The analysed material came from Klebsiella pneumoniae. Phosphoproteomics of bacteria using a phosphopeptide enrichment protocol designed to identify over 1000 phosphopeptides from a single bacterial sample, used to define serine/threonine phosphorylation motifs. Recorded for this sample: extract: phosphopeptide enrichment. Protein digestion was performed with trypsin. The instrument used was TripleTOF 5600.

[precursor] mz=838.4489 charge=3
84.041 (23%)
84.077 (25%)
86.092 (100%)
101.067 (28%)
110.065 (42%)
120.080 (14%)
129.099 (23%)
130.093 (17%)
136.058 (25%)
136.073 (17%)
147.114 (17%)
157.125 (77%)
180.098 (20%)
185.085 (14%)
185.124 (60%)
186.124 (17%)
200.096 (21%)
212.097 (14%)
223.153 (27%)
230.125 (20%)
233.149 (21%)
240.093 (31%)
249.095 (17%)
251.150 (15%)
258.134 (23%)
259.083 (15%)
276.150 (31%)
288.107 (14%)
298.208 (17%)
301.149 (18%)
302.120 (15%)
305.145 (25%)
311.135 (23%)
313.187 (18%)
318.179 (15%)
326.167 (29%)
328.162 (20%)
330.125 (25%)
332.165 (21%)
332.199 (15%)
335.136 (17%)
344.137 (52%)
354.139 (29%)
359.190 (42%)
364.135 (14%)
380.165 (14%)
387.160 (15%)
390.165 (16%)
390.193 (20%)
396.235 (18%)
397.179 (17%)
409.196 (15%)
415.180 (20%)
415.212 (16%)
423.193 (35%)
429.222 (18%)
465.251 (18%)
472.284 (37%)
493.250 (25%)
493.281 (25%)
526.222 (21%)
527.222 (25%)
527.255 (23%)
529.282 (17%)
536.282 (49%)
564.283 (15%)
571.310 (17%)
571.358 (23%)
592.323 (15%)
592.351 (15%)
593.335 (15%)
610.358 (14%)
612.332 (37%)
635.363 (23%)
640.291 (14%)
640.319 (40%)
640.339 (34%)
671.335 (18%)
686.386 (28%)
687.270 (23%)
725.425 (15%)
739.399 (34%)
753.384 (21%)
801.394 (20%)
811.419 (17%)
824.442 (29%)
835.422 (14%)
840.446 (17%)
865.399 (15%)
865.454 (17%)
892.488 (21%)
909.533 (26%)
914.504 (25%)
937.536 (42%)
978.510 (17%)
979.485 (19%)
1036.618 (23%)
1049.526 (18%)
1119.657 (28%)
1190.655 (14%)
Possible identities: {"AILFGGQHLVTAQQALDDVLM[Oxidation]EK": "highly likely"}
Molecular formula: C111H181N29O35S | Theoretical neutral mass: 2512.2996 Da | Mass error: +10.1 ppm | Matched intensity: 14% | Order not fixed by the main ion series: A1-L3, F4-H8, V10-Q14, A15-L16
Annotated peaks:
120.080	F immonium
147.114	y1
212.097	y3++
276.150	y2
298.208	b3
318.179	y5++
423.193	y3
536.282	y4
824.442	b8
865.399	y7
909.533	a9
937.536	b9
1049.526	y9
1190.655	b12-H2O